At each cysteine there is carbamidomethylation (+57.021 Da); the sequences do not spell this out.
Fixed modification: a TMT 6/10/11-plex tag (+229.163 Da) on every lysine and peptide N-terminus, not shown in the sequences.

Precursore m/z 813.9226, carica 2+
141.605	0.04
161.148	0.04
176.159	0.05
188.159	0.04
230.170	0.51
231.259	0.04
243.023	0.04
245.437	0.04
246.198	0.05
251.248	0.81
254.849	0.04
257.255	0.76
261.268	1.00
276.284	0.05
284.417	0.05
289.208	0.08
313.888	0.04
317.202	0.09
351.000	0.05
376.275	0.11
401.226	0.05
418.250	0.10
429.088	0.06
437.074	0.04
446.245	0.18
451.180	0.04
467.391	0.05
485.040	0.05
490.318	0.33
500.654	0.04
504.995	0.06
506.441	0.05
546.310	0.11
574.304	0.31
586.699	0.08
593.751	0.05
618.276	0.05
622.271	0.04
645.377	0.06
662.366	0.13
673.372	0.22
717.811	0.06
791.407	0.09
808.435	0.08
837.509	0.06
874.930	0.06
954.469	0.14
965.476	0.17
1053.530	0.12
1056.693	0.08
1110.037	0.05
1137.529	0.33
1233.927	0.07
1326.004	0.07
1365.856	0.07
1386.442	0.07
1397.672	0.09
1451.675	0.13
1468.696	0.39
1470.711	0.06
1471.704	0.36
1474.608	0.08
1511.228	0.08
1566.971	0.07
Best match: SEQVYEGDNK - near certain, 99%
Error: +0.2 ppm
Explained intensity: 35%
Protein: Aminopeptidase (MGAL_10B019629, A0A8B6D196)
Protein positions: 247-256
Taxon: Mytilus galloprovincialis
Annotation:
* 230.17 = intact tag
* 289.21 = a1
* 317.20 = b1
* 376.28 = y1
* 418.25 = a2
* 446.25 = b2
* 490.32 = y2
* 546.31 = a3
* 574.30 = b3
* 645.38 = a4
* 662.37 = y4
* 673.37 = b4
* 791.41 = y5
* 954.47 = y6
* 965.48 = b6
* 1053.53 = y7
* 1137.53 = b8

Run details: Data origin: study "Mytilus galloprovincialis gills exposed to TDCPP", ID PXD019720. Sample organism: Mytilus galloprovincialis. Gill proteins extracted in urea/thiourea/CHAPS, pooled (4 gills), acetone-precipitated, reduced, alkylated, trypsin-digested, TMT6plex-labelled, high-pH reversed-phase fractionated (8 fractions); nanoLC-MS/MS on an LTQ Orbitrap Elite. Conditions of this sample: run type: fraction series; material: gills; mixed conditions: control, solvent control (acetone) and TDCPP 10 µg/L at 7 and 28 days; extract: high pH reversed-phase peptide fraction; fraction: fraction 1. The protease used was trypsin. The instrument was LTQ Orbitrap Elite.